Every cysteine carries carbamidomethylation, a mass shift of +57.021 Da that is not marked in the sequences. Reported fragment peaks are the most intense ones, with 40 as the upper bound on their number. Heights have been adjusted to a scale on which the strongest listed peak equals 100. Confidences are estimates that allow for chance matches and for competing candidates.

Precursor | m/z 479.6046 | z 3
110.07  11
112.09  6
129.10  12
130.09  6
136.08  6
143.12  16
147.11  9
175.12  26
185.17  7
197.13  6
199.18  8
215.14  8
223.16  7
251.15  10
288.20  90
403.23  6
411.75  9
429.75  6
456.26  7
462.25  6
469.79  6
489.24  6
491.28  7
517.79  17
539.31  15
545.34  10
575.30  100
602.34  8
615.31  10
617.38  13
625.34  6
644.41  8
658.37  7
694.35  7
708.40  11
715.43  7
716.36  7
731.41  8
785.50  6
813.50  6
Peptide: GIREPLRPDDIR, 90%
Modified residues: none | Molecular formula: C61H105N21O19 | Theoretical neutral mass: 1435.7896 Da | Error: +1.7 ppm | Intensity explained: 58% | Bond coverage: 5 of 11 | Protein match: Monooxygenase with luciferase-like ATPase activity (FRAAL4024, Q0RIK2) | Position in protein: 259-270 | Taxon: Frankia alni | Neutral mass: 1435.792 Da
Fragment assignments:
110.07  11 (unassigned)
112.09  6 (imm(R-17))
129.10  12 (unassigned)
130.09  6 (unassigned)
136.08  6 (unassigned)
143.12  16 (a2)
147.11  9 (unassigned)
175.12  26 (y1)
185.17  7 (unassigned)
197.13  6 (unassigned)
199.18  8 (unassigned)
215.14  8 (unassigned)
223.16  7 (unassigned)
251.15  10 (unassigned)
288.20  90 (y2)
403.23  6 (y3)
411.75  9 (b7^2)
429.75  6 (unassigned)
456.26  7 (b4)
462.25  6 (unassigned)
469.79  6 (unassigned)
489.24  6 (unassigned)
491.28  7 (y8^2)
517.79  17 (b9^2)
539.31  15 (unassigned)
545.34  10 (unassigned)
575.30  100 (b10^2)
602.34  8 (unassigned)
615.31  10 (y5)
617.38  13 (unassigned)
625.34  6 (y10-17^2)
644.41  8 (unassigned)
658.37  7 (unassigned)
694.35  7 (PLRPDD internal)
708.40  11 (unassigned)
715.43  7 (unassigned)
716.36  7 (unassigned)
731.41  8 (unassigned)
785.50  6 (unassigned)
813.50  6 (unassigned)

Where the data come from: The biological material was derived from Frankia alni ACN14a. Experimental condition: strain: ACN14a. Proteolysis was carried out with trypsin. The spectra were recorded on Q Exactive.